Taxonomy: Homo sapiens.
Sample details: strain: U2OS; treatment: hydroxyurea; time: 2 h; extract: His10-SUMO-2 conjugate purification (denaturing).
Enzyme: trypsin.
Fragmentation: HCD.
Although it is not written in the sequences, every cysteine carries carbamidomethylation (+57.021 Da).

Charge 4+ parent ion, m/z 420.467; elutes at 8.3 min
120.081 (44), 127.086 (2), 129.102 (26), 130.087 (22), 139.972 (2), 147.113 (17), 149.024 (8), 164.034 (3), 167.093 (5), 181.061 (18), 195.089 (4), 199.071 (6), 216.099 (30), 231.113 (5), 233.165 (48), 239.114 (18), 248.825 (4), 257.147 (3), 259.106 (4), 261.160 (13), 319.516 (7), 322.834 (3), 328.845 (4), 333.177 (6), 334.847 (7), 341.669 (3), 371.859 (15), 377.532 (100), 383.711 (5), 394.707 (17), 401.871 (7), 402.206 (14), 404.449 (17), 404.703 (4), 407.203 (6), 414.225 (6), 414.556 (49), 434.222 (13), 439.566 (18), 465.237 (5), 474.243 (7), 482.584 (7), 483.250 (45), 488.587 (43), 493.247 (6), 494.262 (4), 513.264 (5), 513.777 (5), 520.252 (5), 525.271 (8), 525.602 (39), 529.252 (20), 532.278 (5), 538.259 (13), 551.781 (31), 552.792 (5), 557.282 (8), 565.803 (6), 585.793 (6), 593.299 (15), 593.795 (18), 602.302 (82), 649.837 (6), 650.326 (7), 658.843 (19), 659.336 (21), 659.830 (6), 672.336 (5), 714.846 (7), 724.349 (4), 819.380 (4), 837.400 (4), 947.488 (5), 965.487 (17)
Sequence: SQFITHHRTHTGEK (99%)
Formula: C72H111N25O22 | Theoretical neutral mass: 1677.8336 Da | Species: Homo sapiens | Neutral mass: 1677.839 Da
Peak labels: {"147.11": "y1+", "333.18": "y3+", "167.09": "y3++", "434.22": "y4+", "672.34": "y6+", "965.49": "y8+", "483.25": "y8++", "551.78": "y9++", "602.30": "y10++", "401.87": "y10+++", "658.84": "y11++", "439.57": "y11+++", "488.59": "y12+++", "216.10": "b2+", "129.10": "y1-H2O+", "130.09": "y1-NH3+", "947.49": "y8-H2O+", "474.24": "y8-H2O++", "593.30": "y10-H2O++", "593.80": "y10-NH3++", "649.84": "y11-H2O++", "650.33": "y11-NH3++", "199.07": "b2-NH3+", "233.17": "int(FI-CO)", "239.11": "int(TH)", "261.16": "int(FI)", "532.28": "int(THHR)", "120.08": "Imm-F"}